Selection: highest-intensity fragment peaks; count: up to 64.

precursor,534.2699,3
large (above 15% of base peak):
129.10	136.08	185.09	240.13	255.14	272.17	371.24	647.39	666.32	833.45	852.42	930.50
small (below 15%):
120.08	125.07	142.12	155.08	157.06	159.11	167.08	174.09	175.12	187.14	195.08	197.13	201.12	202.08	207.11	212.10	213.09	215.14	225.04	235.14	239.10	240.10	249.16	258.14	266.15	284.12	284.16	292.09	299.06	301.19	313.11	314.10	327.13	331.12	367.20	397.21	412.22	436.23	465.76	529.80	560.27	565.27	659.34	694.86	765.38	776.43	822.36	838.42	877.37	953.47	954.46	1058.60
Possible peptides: {"DPNSEKPGEIYVPR": "99%"}
Calculated mass: 1599.7893 Da
Intensity explained: 64%
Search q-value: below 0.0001
Neutral mass: 1599.788 Da
Residues whose order the peaks leave open: D1-P2, S4-E5, I10-Y11
Peak annotations:
imm. Y: 136.08
int PG: 155.08
int NS-CO: 174.09
y1+: 175.12
a2+: 185.09
b2-H2O+: 195.08
int VP: 197.13
int NS: 202.08
int PN: 212.10
b2+: 213.09
int EK-H2O: 240.13
y2-NH3+: 255.14
int EK: 258.14
y2+: 272.17
int PGE: 284.12
int NSE-H2O: 313.11
b3+: 327.13
int NSE: 331.12
y3+: 371.24
int PGEI: 397.21
int EKPG: 412.22
y8++: 465.76
y9++: 529.80
int PGEIY: 560.27
y5+: 647.39
int PGEIYV: 659.34
y12++: 694.86
y6+: 776.43
y7+: 833.45
y8+: 930.50
y9+: 1058.60

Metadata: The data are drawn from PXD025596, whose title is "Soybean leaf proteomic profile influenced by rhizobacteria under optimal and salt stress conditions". The analysed material came from Glycine max. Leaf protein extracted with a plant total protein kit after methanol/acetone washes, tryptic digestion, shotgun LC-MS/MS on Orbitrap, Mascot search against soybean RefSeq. Experimental condition: material: leaf; setting: growth chamber, vermiculite; time: 28 days after planting. Proteins were digested with trypsin. The instrument was Q Exactive HF.